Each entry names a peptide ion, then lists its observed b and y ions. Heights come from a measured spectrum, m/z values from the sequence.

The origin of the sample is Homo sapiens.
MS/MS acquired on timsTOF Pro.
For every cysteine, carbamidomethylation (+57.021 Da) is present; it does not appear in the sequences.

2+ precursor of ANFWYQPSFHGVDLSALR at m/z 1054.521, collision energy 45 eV
519.235,3501 = b4+|559.356,9999 = y5+|
674.383,3999 = y6+|682.298,5356 = b5+|
810.357,4072 = b6+|830.473,9213 = y8+|
907.410,3071 = b7+|967.532,5644 = y9+|
1114.600,9286 = y10+|1278.569,3571 = b10+|
1298.685,3999 = y12+|1426.744,643 = y13+|
1549.686,785 = b13+

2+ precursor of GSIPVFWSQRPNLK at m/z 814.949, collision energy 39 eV
471.293,6098 = y4+|627.394,5932 = y5+|
755.452,6503 = y6+|842.484,7319 = y7+|
1028.564,9999 = y8+|1158.605,1788 = b10+|
1175.632,2357 = y9+|1371.753,894 = y11+

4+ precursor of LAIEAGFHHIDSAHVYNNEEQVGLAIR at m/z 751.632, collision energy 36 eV
472.324,4755 = y4+|529.346,9999 = y5+|
555.314,2863 = b6+|628.414,5458 = y6+|
752.891,3081 = y13++|756.473,2541 = y7+|
839.441,2595 = b8+|885.515,4973 = y8+|
995.482,6376 = b18++|1060.003,6161 = b19++|
1083.040,3945 = y19++|1242.644,3945 = y11+|
1353.655,6542 = y24++|1405.707,1676 = y12+

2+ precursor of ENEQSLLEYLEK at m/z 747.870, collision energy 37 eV
373.135,7099 = b3+|389.239,7031 = y3+|
552.303,6957 = y4+|588.226,4348 = b5+|
681.345,9999 = y5+|701.310,5795 = b6+|
794.429,5654 = y6+|814.394,4057 = b7+|
907.513,5146 = y7+|994.546,9491 = y8+|
1122.604,3696 = y9+|1251.647,7826 = y10+

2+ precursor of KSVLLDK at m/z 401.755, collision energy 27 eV
262.140,6376 = y2+|375.224,2005 = y3+|
428.287,2306 = b4+|488.308,4938 = y4+|
541.371,5239 = b5+|587.376,3474 = y5+|
656.398,2934 = b6+|674.408,9999 = y6+

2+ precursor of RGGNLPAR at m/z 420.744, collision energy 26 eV
385.194,9999 = b4+|498.278,9999 = b5+|
595.331,9628 = b6+|627.357,9013 = y6+|
666.368,7778 = b7+|684.379,4196 = y7+

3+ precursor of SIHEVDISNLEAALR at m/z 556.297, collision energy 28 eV
288.203,1717 = y2+|338.182,6489 = b3+|
341.164,9081 = b6++|359.240,3549 = y3+|
430.277,9999 = y4+|441.222,4770 = b8++|
467.225,4160 = b4+|498.243,5761 = b9++|
554.785,4694 = b10++|559.320,8510 = y5+|
566.293,7402 = b5+|665.354,2595 = y12++|
672.404,4045 = y6+|681.320,7250 = b6+|
786.447,8549 = y7+|794.404,2213 = b7+|
873.479,3015 = y8+|881.436,2252 = b8+|
986.563,1717 = y9+|995.479,4160 = b9+|
1108.563,1947 = b10+|1308.643,1221 = b12+

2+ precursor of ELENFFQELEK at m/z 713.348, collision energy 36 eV
243.134,4606 = b2+|276.155,3942 = y2+|
389.239,2241 = y3+|486.219,2780 = b4+|
518.282,7094 = y4+|633.288,3154 = b5+|
646.341,7675 = y5+|793.409,9999 = y6+|
908.415,3984 = b7+|940.477,2656 = y7+|
1054.520,2158 = y8+|1183.563,4648 = y9+

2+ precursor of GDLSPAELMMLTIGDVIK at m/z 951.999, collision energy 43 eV
373.172,6806 = b4+|531.314,9999 = y5+|
745.445,7128 = y7+|783.388,5214 = b8+|
858.529,958 = y8+|989.570,6171 = y9+|
1120.610,6913 = y10+|1233.695,6806 = y11+|
1530.827,3191 = y14+